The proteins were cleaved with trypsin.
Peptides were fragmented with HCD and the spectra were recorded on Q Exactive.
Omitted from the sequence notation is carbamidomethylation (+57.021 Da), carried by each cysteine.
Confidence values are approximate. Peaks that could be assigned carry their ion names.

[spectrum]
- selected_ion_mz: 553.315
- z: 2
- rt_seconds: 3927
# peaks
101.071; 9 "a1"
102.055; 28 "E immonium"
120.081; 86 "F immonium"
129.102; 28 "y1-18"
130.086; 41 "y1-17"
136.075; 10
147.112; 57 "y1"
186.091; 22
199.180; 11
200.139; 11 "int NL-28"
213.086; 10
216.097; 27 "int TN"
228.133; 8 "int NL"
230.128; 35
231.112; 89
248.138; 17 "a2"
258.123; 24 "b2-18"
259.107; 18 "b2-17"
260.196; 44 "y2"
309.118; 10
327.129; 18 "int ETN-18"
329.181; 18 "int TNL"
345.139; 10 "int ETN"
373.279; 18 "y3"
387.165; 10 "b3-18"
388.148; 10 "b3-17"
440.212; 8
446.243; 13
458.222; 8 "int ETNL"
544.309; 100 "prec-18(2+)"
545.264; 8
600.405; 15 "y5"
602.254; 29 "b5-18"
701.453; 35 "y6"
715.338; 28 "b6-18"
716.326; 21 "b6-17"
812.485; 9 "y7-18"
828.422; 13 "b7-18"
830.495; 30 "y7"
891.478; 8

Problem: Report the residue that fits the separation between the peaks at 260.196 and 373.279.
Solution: The spacing comes out at 113.083. That corresponds to leucine or isoleucine (L/I), residue mass 113.084.

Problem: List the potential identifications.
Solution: QFETNLIIK (confidence 99%)

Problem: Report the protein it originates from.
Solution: C6 domain-containing protein (Bm17992, A0A4E9EWA4), residues 36 to 44.

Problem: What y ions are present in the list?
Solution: y1, y2, y3, y5, y6 and y7.

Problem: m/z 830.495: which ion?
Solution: m/z 830.495 is identified as y7, representing the last 7 residues (ETNLIIK), charge 1+.